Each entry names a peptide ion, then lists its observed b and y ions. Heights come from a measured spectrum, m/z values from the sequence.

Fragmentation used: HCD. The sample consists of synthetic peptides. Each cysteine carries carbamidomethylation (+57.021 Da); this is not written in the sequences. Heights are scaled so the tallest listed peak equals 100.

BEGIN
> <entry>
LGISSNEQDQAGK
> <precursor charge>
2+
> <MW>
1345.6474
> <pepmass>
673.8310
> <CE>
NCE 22
Peak	peak_mz	rel. int.	ion
1	147.113	30	y1
2	171.113	17	b2
3	204.134	47	y2
4	275.171	42	y3
5	284.197	31	b3
6	371.229	20	b4
7	403.230	24	y4
8	518.257	16	y5
9	532.236	38	y10^2
10	572.304	6	b6
11	588.778	57	y11^2
12	617.289	35	y12^2
13	646.315	30	y6
14	701.346	10	b7
15	775.358	35	y7
16	889.401	34	y8
17	976.433	65	y9
18	1063.465	100	y10
19	1143.528	12	b11
20	1233.571	10	y12
END

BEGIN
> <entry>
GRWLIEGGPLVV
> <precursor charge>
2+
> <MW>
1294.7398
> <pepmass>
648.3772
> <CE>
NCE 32
Peak	peak_mz	rel. int.	ion
1	118.086	6	y1
2	214.130	2	b2
3	217.155	22	y2
4	400.209	2	b3
5	427.292	4	y4
6	435.235	9	b8^2
7	483.761	32	b9^2
8	513.293	9	b4
9	540.303	10	b10^2
10	589.838	1	b11^2
11	626.377	22	b5
12	670.377	1	y7
13	755.420	18	b6
14	812.441	6	b7
15	869.463	74	b8
16	966.516	10	b9
17	1079.600	100	b10
18	1178.668	7	b11
END

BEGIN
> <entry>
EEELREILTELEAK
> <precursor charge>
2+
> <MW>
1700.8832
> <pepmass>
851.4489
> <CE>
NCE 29
Peak	peak_mz	rel. int.	ion
1	147.113	42	y1
2	218.150	100	y2
3	259.092	5	b2
4	347.193	27	y3
5	388.135	4	b3
6	450.227	4	b7^2
7	460.277	34	y4
8	506.769	7	b8^2
9	557.293	11	b9^2
10	589.319	10	y5
11	621.814	23	b10^2
12	657.320	8	b5
13	657.885	39	y11^2
14	678.356	8	b11^2
15	690.367	20	y6
16	722.406	23	y12^2
17	742.878	9	b12^2
18	778.396	1	b13^2
19	786.363	8	b6
20	786.928	21	y13^2
21	803.451	12	y7
22	899.447	24	b7
23	916.535	4	y8
24	1012.531	28	b8
25	1045.578	7	y9
26	1113.579	19	b9
27	1242.621	83	b10
28	1355.705	35	b11
29	1484.748	85	b12
30	1555.785	34	b13
31	1572.848	2	y13
END

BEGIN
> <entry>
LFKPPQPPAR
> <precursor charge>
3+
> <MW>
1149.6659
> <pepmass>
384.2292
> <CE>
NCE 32
Peak	peak_mz	rel. int.	ion
1	175.119	23	y1
2	220.634	5	y4^2
3	333.190	11	y6^2
4	343.209	28	y3
5	381.716	65	y7^2
6	440.262	100	y4
7	445.764	5	y8^2
8	486.307	6	b4
9	568.320	9	y5
10	665.373	35	y6
11	762.426	41	y7
END

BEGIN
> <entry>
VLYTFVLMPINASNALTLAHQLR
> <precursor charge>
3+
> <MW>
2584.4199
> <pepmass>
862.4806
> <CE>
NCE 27
Peak	peak_mz	rel. int.	ion
1	213.160	18	b2
2	553.320	7	y4
3	624.339	16	b5
4	704.886	10	y13^2
5	723.408	7	b6
6	737.442	10	y6
7	761.428	7	y14^2
8	809.955	100	y15^2
9	838.489	12	y7
10	875.475	61	y16^2
11	932.017	38	y17^2
12	981.551	26	y18^2
13	1055.085	8	y19^2
14	1105.609	10	y20^2
15	1187.141	7	y21^2
16	1408.766	7	y13
END

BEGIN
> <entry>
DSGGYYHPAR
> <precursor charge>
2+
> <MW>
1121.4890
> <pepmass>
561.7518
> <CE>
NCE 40
Peak	peak_mz	rel. int.	ion
1	175.119	31	y1
2	203.066	7	b2
3	246.156	6	y2
4	260.088	3	b3
5	317.109	16	b4
6	322.169	5	y5^2
7	343.209	100	y3
8	403.701	3	y6^2
9	432.212	3	y7^2
10	460.722	5	y8^2
11	480.173	4	b5
12	480.268	46	y4
13	504.238	2	y9^2
14	643.331	41	y5
15	780.295	1	b7
16	806.394	11	y6
17	863.416	14	y7
18	920.437	25	y8
19	1007.469	2	y9
END

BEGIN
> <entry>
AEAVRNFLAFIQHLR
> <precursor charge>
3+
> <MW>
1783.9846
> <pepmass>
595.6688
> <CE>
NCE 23
Peak	peak_mz	rel. int.	ion
1	175.119	17	y1
2	201.087	17	b2
3	213.135	3	y3^2
4	277.164	4	y4^2
5	288.203	16	y2
6	333.706	26	y5^2
7	394.706	21	b7^2
8	407.240	58	y6^2
9	425.262	36	y3
10	442.759	28	y7^2
11	451.248	30	b8^2
12	486.767	40	b9^2
13	499.301	4	y8^2
14	553.320	100	y4
15	560.301	33	b10^2
16	616.843	11	b11^2
17	666.405	60	y5
18	680.872	2	b12^2
19	707.907	4	y11^2
20	749.402	23	b13^2
21	757.441	12	y12^2
22	788.405	33	b7
23	792.960	57	y13^2
24	805.944	19	b14^2
25	813.473	59	y6
26	857.481	3	y14^2
27	884.510	66	y7
28	901.489	28	b8
29	972.526	68	b9
30	997.594	4	y8
31	1119.595	36	b10
32	1232.679	3	b11
END

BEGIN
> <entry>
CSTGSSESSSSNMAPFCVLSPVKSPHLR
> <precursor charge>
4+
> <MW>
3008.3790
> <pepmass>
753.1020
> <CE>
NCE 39
Peak	peak_mz	rel. int.	ion
1	175.119	41	y1
2	248.070	5	b2
3	288.203	12	y2
4	349.118	12	b3
5	369.224	3	y6^2
6	425.262	5	y3
7	467.285	18	y8^2
8	493.171	2	b5
9	510.801	14	y9^2
10	522.315	46	y4
11	546.305	4	y14^3
12	567.343	3	y10^2
13	609.347	46	y5
14	616.877	4	y11^2
15	696.893	17	y12^2
16	737.442	28	y6
17	770.427	9	y13^2
18	818.953	44	y14^2
19	836.510	10	y7
20	854.472	14	y15^2
21	933.563	100	y8
22	1020.595	67	y9
23	1133.679	41	y10
24	1232.747	17	y11
25	1392.778	16	y12
26	1539.846	3	y13
27	1636.899	10	y14
END

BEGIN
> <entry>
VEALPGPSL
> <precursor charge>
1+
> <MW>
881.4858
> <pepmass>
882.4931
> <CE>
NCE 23
Peak	peak_mz	rel. int.	ion
1	229.118	1	b2
2	300.155	3	b3
3	316.187	2	y3
4	373.208	1	y4
5	413.239	2	b4
6	470.261	100	y5
7	510.292	1	b5
8	567.314	2	b6
9	583.345	4	y6
10	654.382	1	y7
11	664.366	1	b7
12	751.398	2	b8
END

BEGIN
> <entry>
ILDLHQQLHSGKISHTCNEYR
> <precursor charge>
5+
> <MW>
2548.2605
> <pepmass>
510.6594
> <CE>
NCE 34
Peak	peak_mz	rel. int.	ion
1	175.119	94	y1
2	227.175	17	b2
3	338.182	100	y2
4	467.225	18	y3
5	530.248	27	y13^3
6	581.268	57	y4
7	590.264	34	y9^2
8	653.315	29	y16^3
9	654.312	22	y10^2
10	682.822	61	y11^2
11	699.001	57	y17^3
12	726.338	78	y12^2
13	741.298	42	y5
14	775.038	33	y19^3
15	794.868	28	y13^2
16	842.346	66	y6
17	1066.437	26	y8
END

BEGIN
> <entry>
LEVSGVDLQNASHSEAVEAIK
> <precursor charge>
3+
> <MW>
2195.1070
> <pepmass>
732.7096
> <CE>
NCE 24
Peak	peak_mz	rel. int.	ion
1	147.113	5	y1
2	243.134	100	b2
3	260.197	2	y2
4	331.234	3	y3
5	342.202	18	b3
6	429.234	6	b4
7	460.277	4	y4
8	486.256	5	b5
9	535.777	2	y10^2
10	571.296	2	y11^2
11	585.324	3	b6
12	628.318	2	y12^2
13	675.836	2	b13^2
14	692.347	6	y13^2
15	700.351	2	b7
16	748.889	13	y14^2
17	806.402	32	y15^2
18	846.457	2	y8
19	855.936	12	y16^2
20	884.447	46	y17^2
21	927.963	89	y18^2
22	941.494	5	b9
23	968.966	14	b19^2
24	977.497	78	y19^2
25	1042.019	8	y20^2
26	1070.548	3	y10
END

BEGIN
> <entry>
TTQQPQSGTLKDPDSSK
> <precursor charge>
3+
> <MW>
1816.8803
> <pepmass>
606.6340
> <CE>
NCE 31
Peak	peak_mz	rel. int.	ion
1	147.113	10	y1
2	203.103	16	b2
3	234.145	4	y2
4	321.177	8	y3
5	331.161	3	b3
6	459.220	7	b4
7	533.257	49	y5
8	567.786	6	y11^2
9	631.815	5	y12^2
10	643.323	4	b12^2
11	648.284	5	y6
12	680.341	100	y13^2
13	684.331	5	b6
14	744.370	13	y14^2
15	776.378	6	y7
16	808.400	11	y15^2
17	1134.564	4	y11
18	1359.675	5	y13
END

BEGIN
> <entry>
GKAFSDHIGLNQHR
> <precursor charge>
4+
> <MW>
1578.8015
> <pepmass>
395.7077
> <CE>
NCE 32
Peak	peak_mz	rel. int.	ion
1	156.593	10	y2^2
2	175.119	61	y1
3	186.124	50	b2
4	220.622	2	y3^2
5	257.161	13	b3
6	277.643	14	y4^2
7	312.178	64	y2
8	325.514	14	y8^3
9	334.185	11	y5^2
10	362.696	49	y6^2
11	363.856	2	y9^3
12	372.177	17	b7^2
13	392.867	13	y10^3
14	404.229	5	b4
15	419.238	24	y7^2
16	428.719	8	b8^2
17	440.236	35	y3
18	441.890	29	y11^3
19	457.230	18	b9^2
20	465.569	12	y12^3
21	487.768	47	y8^2
22	491.261	4	b5
23	513.772	7	b10^2
24	545.281	17	y9^2
25	554.279	55	y4
26	570.793	6	b11^2
27	588.797	100	y10^2
28	606.288	12	b6
29	662.331	41	y11^2
30	667.363	12	y5
31	724.385	99	y6
32	743.347	14	b7
33	837.469	28	y7
34	913.453	2	b9
35	974.528	2	y8
END

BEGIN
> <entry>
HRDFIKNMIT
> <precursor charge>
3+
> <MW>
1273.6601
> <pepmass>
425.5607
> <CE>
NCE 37
Peak	peak_mz	rel. int.	ion
1	120.066	100	y1
2	147.587	16	b2^2
3	205.101	50	b3^2
4	278.635	15	b4^2
5	294.167	16	b2
6	335.177	16	b5^2
7	399.224	31	b6^2
8	409.194	27	b3
9	456.246	81	b7^2
10	521.766	11	b8^2
11	556.263	44	b4
12	669.347	67	b5
13	797.442	41	b6
14	911.485	12	b7
END